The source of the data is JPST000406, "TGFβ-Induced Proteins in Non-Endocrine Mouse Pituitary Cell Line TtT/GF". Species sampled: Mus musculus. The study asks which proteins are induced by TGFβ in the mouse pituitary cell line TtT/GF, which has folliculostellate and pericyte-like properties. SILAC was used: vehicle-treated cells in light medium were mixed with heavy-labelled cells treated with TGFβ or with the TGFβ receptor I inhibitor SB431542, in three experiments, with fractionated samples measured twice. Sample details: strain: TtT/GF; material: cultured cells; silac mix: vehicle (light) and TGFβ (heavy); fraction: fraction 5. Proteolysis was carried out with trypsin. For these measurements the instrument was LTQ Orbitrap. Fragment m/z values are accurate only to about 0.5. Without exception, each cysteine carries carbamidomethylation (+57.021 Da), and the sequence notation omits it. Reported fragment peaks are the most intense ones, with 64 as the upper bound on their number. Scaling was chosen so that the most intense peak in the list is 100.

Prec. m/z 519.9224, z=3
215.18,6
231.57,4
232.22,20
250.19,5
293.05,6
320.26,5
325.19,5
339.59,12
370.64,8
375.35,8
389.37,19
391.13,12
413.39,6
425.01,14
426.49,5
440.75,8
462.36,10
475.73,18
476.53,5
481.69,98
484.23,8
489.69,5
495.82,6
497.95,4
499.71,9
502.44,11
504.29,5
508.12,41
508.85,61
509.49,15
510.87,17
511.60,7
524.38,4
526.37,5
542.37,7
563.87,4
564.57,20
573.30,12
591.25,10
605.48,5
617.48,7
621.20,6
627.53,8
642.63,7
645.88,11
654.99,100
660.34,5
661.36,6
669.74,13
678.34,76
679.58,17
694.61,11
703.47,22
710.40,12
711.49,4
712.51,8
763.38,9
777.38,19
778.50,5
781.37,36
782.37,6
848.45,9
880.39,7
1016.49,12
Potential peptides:
1) DK(+6)YEPAAVSEHGDK(+6): very high
Mods: a heavy SILAC label on K2 and a heavy SILAC label on K14 | Molecular formula: C54[13C]12H100N18O25 | Error: -3.6 ppm | Share of listed intensity explained: 68% | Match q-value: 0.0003 | Taxon: Mus musculus | Order taken from the database: Y3-E4, G12-D13
Ions assigned:
325.19: y3
462.36: y4
231.57: y4++
591.25: y5
678.34: y6
777.38: y7
389.37: y7++
848.45: y8
425.01: y8++
1016.49: y10
508.85: y10++
654.99: y12++
481.69: y13+++
542.37: b4
320.26: b5++
710.40: b6
781.37: b7
391.13: b7++
880.39: b8
440.75: b8++
484.23: b9++
617.48: b11++
703.47: b13++
660.34: y6-H2O
661.36: y6-NH3
499.71: y10-H2O++
621.20: b5-H2O
763.38: b7-H2O
339.59: y10+++ or y6++
573.30: y11++ or y5-H2O
645.88: b12++ or y12-H2O++
711.49: b6 M+1
778.50: y7 M+1
782.37: b7 M+1